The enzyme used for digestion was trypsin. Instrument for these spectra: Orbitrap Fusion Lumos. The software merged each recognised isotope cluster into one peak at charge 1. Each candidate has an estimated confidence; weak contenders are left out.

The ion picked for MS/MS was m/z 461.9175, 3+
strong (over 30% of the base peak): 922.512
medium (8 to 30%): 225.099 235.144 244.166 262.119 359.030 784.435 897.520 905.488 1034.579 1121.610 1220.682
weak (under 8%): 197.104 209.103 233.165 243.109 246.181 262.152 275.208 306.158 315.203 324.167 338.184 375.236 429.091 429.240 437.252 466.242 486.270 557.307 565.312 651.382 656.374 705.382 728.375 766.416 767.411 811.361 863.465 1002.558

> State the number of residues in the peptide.
12 residues.

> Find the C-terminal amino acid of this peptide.
It is lysine (K).

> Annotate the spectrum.
y2+ +PK = 244.17, y3+ +A = 315.20, y5+ +NQ = 557.31, y6+ +V = 656.37, y7+ +Q = 784.44, y8+ +I = 897.52, y9+ +H = 1034.58, y10+ +S = 1121.61, y11+ +V = 1220.68, b6+ = 728.38, y7-NH3+ = 767.41, a2+ = 235.14, int. VSH-H2O = 306.16, int. VSH = 324.17, int. SHI = 338.18, int. VSHI = 437.25, int. SHIQ = 466.24

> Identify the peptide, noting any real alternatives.
YVSHIQVNQAPK [0.99]